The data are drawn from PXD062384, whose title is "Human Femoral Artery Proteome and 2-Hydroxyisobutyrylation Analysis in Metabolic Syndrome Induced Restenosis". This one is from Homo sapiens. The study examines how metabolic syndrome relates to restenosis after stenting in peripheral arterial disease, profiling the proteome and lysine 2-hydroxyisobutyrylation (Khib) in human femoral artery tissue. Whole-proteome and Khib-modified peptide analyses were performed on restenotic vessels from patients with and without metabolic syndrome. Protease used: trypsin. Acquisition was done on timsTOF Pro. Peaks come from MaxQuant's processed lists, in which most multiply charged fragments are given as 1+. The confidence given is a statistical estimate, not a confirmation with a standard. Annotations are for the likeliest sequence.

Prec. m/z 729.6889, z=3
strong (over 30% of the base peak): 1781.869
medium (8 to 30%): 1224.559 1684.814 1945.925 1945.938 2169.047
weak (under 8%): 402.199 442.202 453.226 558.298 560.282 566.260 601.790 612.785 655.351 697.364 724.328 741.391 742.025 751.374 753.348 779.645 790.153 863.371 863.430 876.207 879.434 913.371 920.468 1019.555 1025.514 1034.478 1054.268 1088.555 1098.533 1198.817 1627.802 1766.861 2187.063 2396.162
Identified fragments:
- 453.226: y3
- 558.298: PGQFK internal
- 560.282: b5
- 612.785: y9^2
- 655.351: PGQFKP internal
- 753.348: y5
- 913.371: y6
- 1224.559: y9
- 1627.802: y12
- 1684.814: y13
- 1781.869: y14
Best match: ELYPGQFKPTIC(+57.02)HYFMR, 0.90
Mods: carbamidomethylation on C12
Molecular formula: C102H147N25O25S2
Calculated mass: 2186.0441 Da
Explained intensity: 56%
Protein's organism: Homo sapiens
Neutral mass: 2186.045 Da
Residues whose order the peaks leave open: E1-Y3, Q6-K8, P9-I11, H13-Y14, F15-R17